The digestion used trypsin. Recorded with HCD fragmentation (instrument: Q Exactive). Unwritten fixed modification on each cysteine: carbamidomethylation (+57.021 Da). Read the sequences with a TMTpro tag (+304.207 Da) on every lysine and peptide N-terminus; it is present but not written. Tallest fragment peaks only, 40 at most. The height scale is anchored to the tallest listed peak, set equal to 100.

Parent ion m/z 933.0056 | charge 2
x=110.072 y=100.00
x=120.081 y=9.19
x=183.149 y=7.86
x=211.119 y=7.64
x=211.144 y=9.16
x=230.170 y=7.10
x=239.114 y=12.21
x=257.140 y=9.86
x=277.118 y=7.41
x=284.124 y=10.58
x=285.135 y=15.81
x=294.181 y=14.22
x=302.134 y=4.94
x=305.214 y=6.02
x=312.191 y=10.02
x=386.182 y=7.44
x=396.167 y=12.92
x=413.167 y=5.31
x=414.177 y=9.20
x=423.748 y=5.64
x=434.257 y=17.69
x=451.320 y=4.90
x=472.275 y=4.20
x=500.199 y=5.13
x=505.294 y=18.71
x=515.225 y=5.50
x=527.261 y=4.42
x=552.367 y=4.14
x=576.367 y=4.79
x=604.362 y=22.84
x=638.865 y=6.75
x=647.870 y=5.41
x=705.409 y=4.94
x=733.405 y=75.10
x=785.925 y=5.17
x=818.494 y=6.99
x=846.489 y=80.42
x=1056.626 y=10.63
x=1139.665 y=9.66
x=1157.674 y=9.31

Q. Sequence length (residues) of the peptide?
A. It has 13 residues.

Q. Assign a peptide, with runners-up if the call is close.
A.
- EAVELPLTHFELY - 99%

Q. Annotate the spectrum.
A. 110.072 (H immonium) | 120.081 (F immonium) | 183.149 (int LP-CO) | 211.119 (int TH-CO) | 211.144 (int LP) | 239.114 (int TH) | 257.140 (int HF-CO) | 277.118 (int FE) | 285.135 (int HF) | 294.181 (int PLT-H2O) | 305.214 (whole tag) | 312.191 (int PLT) | 386.182 (int THF) | 396.167 (int HFE-H2O) | 414.177 (int HFE) | 434.257 (b1) | 505.294 (b2) | 515.225 (int THFE) | 527.261 (int HFEL) | 576.367 (a3) | 604.362 (b3) | 638.865 (b9-H2O^2+) | 647.870 (b9^2+) | 705.409 (a4) | 733.405 (b4) | 785.925 (b11^2+) | 818.494 (a5) | 846.489 (b5) | 1056.626 (b7) | 1139.665 (b8-H2O) | 1157.674 (b8)

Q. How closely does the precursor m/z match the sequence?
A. Error +1.3 ppm vs. calculated m/z 933.0044.

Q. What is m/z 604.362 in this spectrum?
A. The peak at m/z 604.362 is the ion b3, which here means the first 3 residues (EAV), charge 1+.

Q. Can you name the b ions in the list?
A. b1, b2, b3, b4, b5, b7, b8, b9 and b11.

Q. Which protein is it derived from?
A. 26S proteasome regulatory subunit 6B (PSMC4, P43686), residues 179 to 191.